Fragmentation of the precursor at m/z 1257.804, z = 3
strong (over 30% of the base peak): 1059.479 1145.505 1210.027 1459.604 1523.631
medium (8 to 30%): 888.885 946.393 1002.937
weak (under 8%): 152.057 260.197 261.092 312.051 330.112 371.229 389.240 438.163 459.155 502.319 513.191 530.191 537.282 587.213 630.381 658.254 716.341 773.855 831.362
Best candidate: MES[+79.9663]EAGADDS[+79.9663]AEEGDLLDDDDNEDRGDDQLELK
Conf.: confident
Molecular formula: C141H221N39O76P2S
Matched intensity: 98%
Bond coverage: 15 of 32
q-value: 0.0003
Protein: Heterogeneous nuclear ribonucleoproteins C1/C2 (Hnrnpc, Q9Z204)
Position in protein: 259-291
Organism: Mus musculus
Matched peaks:
y(28)-98^2+: 1523.63
y(26)-98^2+: 1459.60
y(20)^2+: 1145.51
y(21)^2+: 1210.03
y(18)^2+: 1059.48
y(16)^2+: 946.39
y(15)^2+: 888.89
y(17)^2+: 1002.94
y(5): 630.38
b(5)-98: 530.19
b(4)-98: 459.16
y(12)^2+: 716.34
y(13)^2+: 773.86
b(7)-98: 658.25
y(14)^2+: 831.36
b(6)-98: 587.21
y(2): 260.20
b(2): 261.09
b(3)-98: 330.11
y(4): 502.32
y(3): 389.24
y(9)^2+: 537.28
y(3)-18: 371.23

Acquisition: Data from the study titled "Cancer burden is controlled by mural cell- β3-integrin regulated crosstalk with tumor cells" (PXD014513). The material is from Mus musculus. Conditions of this sample: extract: TiO2 phosphopeptide enrichment. Protein digestion was performed with trypsin. MS/MS acquired on Q Exactive Plus.